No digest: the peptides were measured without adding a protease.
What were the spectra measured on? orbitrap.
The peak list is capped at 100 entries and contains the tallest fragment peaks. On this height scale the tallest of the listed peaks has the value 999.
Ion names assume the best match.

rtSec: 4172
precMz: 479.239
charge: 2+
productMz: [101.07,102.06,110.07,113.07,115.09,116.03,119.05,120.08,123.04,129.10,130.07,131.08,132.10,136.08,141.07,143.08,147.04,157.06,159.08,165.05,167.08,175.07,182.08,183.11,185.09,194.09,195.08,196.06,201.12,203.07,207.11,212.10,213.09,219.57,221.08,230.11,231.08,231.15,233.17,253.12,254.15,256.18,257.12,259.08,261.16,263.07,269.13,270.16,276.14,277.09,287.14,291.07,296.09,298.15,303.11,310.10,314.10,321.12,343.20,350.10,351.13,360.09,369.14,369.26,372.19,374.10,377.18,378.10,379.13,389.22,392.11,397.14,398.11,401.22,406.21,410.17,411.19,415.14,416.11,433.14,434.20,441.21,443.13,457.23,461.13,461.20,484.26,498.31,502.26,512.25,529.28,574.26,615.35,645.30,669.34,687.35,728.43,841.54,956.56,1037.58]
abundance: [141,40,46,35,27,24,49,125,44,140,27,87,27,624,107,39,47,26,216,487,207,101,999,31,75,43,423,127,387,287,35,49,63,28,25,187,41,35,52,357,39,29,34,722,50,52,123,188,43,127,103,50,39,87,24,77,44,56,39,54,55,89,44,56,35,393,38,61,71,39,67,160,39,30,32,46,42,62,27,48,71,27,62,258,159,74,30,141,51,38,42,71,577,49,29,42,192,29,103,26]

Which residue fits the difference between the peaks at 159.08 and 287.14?
The observed gap, 128.06, agrees with the residue mass of glutamine (Q), 128.06.

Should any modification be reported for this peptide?
No modifications to list.

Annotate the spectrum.
182.08,y1 +Y
253.12,y2 +A
411.19,y4 +SA
159.08,b2 +GT
287.14,b3 +Q
434.20,b4 +F
141.07,b2-H2O
269.13,b3-H2O
529.28,b5-H2O
687.35,b7-H2O
131.08,a2
406.21,a4
212.10,int SAA-H2O
230.11,int SAA
343.20,int LSAA
377.18,int TQF
389.22,int QFL
120.08,F immonium
136.08,Y immonium

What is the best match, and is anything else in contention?
GTQFLSAAY
Estimated confidence: 0.99